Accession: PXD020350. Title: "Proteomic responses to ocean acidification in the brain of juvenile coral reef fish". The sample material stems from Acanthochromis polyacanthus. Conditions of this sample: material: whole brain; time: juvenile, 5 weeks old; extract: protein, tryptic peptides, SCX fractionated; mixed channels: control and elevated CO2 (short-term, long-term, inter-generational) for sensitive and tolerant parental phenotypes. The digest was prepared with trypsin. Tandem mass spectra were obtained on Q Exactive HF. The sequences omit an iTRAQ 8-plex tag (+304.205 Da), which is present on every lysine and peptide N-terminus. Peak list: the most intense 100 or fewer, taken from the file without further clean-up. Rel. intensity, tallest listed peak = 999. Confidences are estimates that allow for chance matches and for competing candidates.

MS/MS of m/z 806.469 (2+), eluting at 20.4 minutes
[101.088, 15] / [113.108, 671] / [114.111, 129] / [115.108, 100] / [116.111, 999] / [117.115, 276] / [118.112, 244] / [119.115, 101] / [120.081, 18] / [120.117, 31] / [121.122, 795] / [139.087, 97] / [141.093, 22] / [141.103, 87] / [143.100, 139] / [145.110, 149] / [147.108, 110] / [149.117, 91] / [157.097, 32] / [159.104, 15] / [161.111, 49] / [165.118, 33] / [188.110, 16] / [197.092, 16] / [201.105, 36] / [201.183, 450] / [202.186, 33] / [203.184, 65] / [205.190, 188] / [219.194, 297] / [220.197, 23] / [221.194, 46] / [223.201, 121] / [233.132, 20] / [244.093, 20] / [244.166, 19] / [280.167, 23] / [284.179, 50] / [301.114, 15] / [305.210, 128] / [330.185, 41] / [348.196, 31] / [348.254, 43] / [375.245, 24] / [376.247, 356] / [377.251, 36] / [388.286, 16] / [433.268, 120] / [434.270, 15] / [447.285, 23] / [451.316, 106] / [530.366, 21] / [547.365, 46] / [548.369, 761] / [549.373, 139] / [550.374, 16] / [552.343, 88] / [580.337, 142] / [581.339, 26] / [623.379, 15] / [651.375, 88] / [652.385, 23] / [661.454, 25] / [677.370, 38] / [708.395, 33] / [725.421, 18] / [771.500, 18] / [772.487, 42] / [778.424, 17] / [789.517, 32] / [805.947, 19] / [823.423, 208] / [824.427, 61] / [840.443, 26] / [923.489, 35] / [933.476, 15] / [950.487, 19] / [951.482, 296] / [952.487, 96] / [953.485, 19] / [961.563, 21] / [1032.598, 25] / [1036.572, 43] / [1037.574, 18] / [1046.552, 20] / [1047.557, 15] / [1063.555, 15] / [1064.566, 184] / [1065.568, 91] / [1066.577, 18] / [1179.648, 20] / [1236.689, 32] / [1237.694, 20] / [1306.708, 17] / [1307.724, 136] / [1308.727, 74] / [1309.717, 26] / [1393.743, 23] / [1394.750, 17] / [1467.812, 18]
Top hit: AGFAGDQIPK [secure]
PTMs: only the fixed ones; Theoretical neutral mass: 1610.9242 Da; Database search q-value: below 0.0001; Order not fixed by the main ion series: none
Identified fragments: reporter 113.108, reporter 114.111, reporter 115.108, reporter 116.111, reporter 117.115, reporter 118.112, reporter 119.115, reporter 120.117, reporter 121.122, DQ internal 244.093, GDQ internal 301.114, intact tag 305.210, a(1)+ 348.254, b(1)+ 376.247, b(1)+ isotope 377.251, b(2)+ 433.268, b(2)+ isotope 434.270, y(1)+ 451.316, y(2)+ 548.369, y(2)+ isotope 549.373, y(2)+ 2nd isotope 550.374, a(3)+ 552.343, b(3)+ 580.337, b(3)+ isotope 581.339, a(4)+ 623.379, b(4)+ 651.375, y(3)+ 661.454, b(5)+ 708.395, y(4)-H2O+ 771.500, y(4)-NH3+ 772.487, y(4)+ 789.517, b(6)+ 823.423, b(6)+ isotope 824.427, a(7)+ 923.489, b(7)-H2O+ 933.476, b(7)+ 951.482, b(7)+ isotope 952.487, b(7)+ 2nd isotope 953.485, y(6)+ 961.563, y(7)+ 1032.598, a(8)+ 1036.572, a(8)+ isotope 1037.574, b(8)-H2O+ 1046.552, b(8)-H2O+ isotope 1047.557, b(8)+ 1064.566, b(8)+ isotope 1065.568, b(8)+ 2nd isotope 1066.577, y(9)+ 1236.689, y(9)+ isotope 1237.694